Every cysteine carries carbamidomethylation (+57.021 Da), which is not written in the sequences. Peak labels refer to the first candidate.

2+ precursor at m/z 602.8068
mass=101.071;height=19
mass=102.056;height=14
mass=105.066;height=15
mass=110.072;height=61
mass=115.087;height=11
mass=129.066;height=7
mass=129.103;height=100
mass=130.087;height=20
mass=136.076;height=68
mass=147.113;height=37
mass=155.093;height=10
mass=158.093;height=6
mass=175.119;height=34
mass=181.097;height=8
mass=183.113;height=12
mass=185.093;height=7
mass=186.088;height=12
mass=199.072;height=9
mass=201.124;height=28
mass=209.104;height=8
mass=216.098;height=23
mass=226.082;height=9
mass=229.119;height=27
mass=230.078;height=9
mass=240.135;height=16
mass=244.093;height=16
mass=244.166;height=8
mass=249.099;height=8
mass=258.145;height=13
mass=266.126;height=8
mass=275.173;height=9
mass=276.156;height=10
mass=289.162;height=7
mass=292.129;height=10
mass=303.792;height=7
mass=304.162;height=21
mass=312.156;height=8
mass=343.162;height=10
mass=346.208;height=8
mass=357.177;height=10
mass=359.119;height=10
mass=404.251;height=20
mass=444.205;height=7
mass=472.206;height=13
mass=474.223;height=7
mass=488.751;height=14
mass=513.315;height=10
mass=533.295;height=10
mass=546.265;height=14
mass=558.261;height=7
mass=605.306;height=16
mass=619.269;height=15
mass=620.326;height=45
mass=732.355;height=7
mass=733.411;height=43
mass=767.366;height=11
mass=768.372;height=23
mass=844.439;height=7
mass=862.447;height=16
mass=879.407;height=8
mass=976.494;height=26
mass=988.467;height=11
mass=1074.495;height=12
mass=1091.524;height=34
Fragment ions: 147.113 is y1+ +K, 276.156 is y2+ +E, 404.251 is y3+ +K, 533.295 is y4+ +E, 620.326 is y5+ +S, 733.411 is y6+ +L, 862.447 is y7+ +E, 976.494 is y8+ +N, 488.751 is y8++, 1091.524 is y9+ +D, 546.265 is y9++, 229.119 is b2+ +LD, 343.162 is b3+ +N, 472.206 is b4+ +E, 129.103 is y1-H2O+, 130.087 is y1-NH3+, 258.145 is y2-H2O+, 844.439 is y7-H2O+, 1074.495 is y9-NH3+, 201.124 is a2+, 357.177 is int. NEL, 359.119 is int. DNE, 474.223 is int. SEKE, 102.056 is immonium E
ID: LDNELSEKEK
Assignment confidence: firm
Alternative assignments: none
Elemental formula: C50H85N13O21
Theoretical neutral mass: 1203.5983 Da
Share of listed intensity explained: 49%
Bond coverage: 9 of 9
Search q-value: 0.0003
Protein match: GRIP and coiled-coil domain-containing protein 2-like (LOC116301995, A0A6P8IJG5)
Position in protein: 2272-2281
Measured neutral mass: 1203.599 Da

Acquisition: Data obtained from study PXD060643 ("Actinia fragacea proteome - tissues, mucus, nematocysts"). Sample species: Actinia fragacea. The digestion used trypsin. Instrument and fragmentation method: Q Exactive HF, HCD.